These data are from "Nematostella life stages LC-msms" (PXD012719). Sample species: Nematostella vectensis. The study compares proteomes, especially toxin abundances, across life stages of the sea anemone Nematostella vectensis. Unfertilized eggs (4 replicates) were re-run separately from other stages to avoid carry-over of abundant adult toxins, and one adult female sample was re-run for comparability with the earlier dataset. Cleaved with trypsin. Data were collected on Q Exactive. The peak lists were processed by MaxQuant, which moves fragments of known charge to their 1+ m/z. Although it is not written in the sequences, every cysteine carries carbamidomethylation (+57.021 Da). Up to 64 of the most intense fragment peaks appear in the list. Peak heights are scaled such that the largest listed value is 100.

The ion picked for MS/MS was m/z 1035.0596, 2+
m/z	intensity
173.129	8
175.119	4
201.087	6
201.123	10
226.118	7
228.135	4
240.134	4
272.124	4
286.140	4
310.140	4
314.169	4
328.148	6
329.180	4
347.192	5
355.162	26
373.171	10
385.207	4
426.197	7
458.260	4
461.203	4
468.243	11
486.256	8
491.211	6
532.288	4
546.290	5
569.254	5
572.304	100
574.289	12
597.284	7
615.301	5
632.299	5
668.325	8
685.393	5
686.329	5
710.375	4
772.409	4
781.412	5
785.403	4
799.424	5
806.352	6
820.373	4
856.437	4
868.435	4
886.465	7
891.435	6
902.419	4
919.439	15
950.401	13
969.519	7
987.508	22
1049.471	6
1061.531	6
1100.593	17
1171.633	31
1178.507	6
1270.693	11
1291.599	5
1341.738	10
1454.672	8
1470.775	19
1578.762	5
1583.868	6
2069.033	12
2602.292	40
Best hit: LDGSIIEAVAITNSIPQEAK (99%)
Modifications: none
Calculated monoisotopic mass: 2068.1052 Da
Mass error: -0.3 ppm
Intensity explained: 58%
Bond coverage: 14 of 19
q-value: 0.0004
Source protein: ribose-phosphate diphosphokinase (NEMVEDRAFT_v1g180130, A7RNC7)
Organism: Nematostella vectensis
Precursor neutral mass: 2068.105 Da
Order not fixed by the main ion series: L1-G3, P16-Q17, E18-K20
Annotated peaks:
201.087,internal-EA
201.123,a2
226.118,internal-PQ
286.140,b3
314.169,internal-IEA
329.180,y3-H2O
347.192,y3
355.162,b4-H2O
373.171,b4
426.197,internal-PQEA
458.260,a5
468.243,b5-H2O
486.256,b5
572.304,y5
685.393,y6
710.375,b7-H2O
772.409,y7
781.412,b8-H2O
799.424,b8
886.465,y8
969.519,b10
987.508,y9
1100.593,y10
1171.633,y11
1270.693,y12
1341.738,y13
1470.775,y14
1583.868,y15